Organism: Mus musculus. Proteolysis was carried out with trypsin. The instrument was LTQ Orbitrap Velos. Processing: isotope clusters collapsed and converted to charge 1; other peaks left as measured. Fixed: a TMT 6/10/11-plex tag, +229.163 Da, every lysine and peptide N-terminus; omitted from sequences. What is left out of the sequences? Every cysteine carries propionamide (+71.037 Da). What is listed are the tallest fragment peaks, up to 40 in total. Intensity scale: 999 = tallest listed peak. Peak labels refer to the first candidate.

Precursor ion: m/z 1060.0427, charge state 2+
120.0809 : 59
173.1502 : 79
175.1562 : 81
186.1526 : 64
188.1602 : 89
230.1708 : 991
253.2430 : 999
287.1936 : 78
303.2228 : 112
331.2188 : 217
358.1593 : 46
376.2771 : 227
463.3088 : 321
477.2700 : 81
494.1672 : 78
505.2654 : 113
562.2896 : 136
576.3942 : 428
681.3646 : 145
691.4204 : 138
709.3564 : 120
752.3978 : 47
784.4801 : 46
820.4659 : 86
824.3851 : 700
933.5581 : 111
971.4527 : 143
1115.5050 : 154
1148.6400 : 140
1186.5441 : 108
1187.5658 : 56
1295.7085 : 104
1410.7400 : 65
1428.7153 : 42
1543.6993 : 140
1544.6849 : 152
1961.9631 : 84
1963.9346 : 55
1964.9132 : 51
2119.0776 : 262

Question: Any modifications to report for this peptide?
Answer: No reportable modification.

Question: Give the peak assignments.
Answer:
376.2771  y1 +K
463.3088  y2 +S
576.3942  y3 +I
691.4204  y4 +D
820.4659  y5 +E
1148.6400  y9
1295.7085  y10 +F
1410.7400  y11 +D
331.2188  b1 +T
505.2654  b2 +C
562.2896  b3 +G
709.3564  b4 +F
824.3851  b5 +D
971.4527  b6 +F
1115.5050  b8 +SG
1186.5441  b9 +A
1543.6993  b12 +LED
303.2228  a1
477.2700  a2
681.3646  a4
2119.0776  p
358.1593  internal LED
120.0809  immonium F
230.1708  tag ion

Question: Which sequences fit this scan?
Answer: TCGFDFSGALEDISK
Certainty: 99%

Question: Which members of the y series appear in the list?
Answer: y1, y2, y3, y4, y5, y9, y10 and y11.

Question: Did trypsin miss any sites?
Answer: Zero missed sites.

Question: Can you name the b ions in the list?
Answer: b1, b2, b3, b4, b5, b6, b8, b9 and b12.

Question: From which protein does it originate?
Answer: Aspartate aminotransferase, mitochondrial (Got2, P05202), residues 186 to 200.